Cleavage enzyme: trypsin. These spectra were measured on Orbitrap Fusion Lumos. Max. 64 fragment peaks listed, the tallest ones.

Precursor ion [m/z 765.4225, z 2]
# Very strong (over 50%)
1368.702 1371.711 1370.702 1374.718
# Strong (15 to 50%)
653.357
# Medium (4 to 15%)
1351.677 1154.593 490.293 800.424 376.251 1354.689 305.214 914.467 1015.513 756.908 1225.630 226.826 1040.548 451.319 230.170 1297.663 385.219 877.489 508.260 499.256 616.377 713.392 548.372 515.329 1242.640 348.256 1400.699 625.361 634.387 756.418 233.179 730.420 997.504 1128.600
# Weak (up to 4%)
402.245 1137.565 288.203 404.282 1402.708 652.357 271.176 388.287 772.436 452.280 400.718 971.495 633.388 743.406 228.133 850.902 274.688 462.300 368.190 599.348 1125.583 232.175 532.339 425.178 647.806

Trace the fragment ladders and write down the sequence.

At charge 2+, a precursor m/z of 765.4225 gives a neutral mass of 1528.830 Da.

y series (read from the C-terminus; start 19.018, water plus a proton):
y2 288.203: +269.185 = a gap, perhaps L/I + R
y3 402.245: +114.042 = N
y4 515.329: +113.084 = L/I
y5 616.377: +101.048 = T
y6 730.420: +114.043 = N
y7 877.489: +147.069 = F
y8 1040.548: +163.059 = Y
y9 1154.593: +114.045 = N
From the final y ion to the full peptide (MH+): 375.24 = A with the terminal +304.21

The b series is read from the N-terminus and starts from a proton (1.007):
b1 376.251: +375.244 = A with the terminal +304.21
b2 490.293: +114.042 = N
b3 653.357: +163.064 = Y
b4 800.424: +147.067 = F
b5 914.467: +114.043 = N
b6 1015.513: +101.046 = T
b7 1128.600: +113.087 = L/I
b8 1242.640: +114.040 = N
Gap between the last b ion and the whole peptide (MH+, less water): 269.19 = a gap, perhaps L/I + R

Sequence with mass gaps: [TMTpro]-ANYFNTLN<gap 269.185>. Leu and Ile weigh the same, so both are written L.

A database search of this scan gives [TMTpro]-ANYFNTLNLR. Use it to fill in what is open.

- LR: calculated 269.185, observed 269.185
Peptide mass: 1528.832 Da (calculated).

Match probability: 99%
Matched peaks: 271.176 [y2-NH3], 288.203 [y2], 305.214 [cleaved tag], 348.256 [a1], 376.251 [b1], 385.219 [y3-NH3], 402.245 [y3], 425.178 [NYF internal], 462.300 [a2], 490.293 [b2], 515.329 [y4], 599.348 [y5-NH3], 616.377 [y5], 625.361 [a3], 653.357 [b3], 713.392 [y6-NH3], 730.420 [y6], 756.418 [precursor-H2O 2+], 756.908 [precursor-NH3 2+], 800.424 [b4], 877.489 [y7], 914.467 [b5], 997.504 [b6-H2O], 1015.513 [b6], 1040.548 [y8], 1128.600 [b7], 1137.565 [y9-NH3], 1154.593 [y9], 1242.640 [b8]